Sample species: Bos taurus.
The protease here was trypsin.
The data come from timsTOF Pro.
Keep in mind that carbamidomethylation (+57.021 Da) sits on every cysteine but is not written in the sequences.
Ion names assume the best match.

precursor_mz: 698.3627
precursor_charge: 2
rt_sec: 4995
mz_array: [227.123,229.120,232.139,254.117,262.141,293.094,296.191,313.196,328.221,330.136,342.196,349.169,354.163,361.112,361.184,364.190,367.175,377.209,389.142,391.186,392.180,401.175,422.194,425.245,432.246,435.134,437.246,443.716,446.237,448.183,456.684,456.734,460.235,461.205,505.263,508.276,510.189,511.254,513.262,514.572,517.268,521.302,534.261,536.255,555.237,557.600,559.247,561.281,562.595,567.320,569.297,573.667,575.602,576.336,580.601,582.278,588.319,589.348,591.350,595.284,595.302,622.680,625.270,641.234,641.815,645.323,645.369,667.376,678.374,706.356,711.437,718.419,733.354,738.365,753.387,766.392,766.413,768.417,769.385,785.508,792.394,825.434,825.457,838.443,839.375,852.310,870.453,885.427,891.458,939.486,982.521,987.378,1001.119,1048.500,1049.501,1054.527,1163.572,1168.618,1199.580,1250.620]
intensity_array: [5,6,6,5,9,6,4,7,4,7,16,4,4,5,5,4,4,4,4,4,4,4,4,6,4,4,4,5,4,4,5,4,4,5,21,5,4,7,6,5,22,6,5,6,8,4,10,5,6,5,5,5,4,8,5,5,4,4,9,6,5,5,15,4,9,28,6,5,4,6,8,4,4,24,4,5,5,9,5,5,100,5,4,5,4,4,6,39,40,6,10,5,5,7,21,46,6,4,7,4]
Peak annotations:
y2+ +GR 232.139
y5+ +GID 517.268
y6+ +Q 645.323
y7+ +F 792.394
y8+ +V 891.458
y8++ 446.237
y9+ +Y 1054.527
b2+ +DI 229.120
b3+ +L 342.196
b4+ +Y 505.263
y3-NH3+ 330.136
Assignment: DILYVFQGIDGR (confident, 99%)
Elemental formula: C64H98N16O19; Monoisotopic mass: 1394.7194 Da; Precursor mass error: -6.1 ppm; Explained intensity: 35%; Backbone bonds with an ion: 7 of 11; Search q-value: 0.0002; From protein: Tubulin gamma complex component 3 (TUBGCP3, E1BNG7); Organism: Bos taurus; Observed mass: 1394.711 Da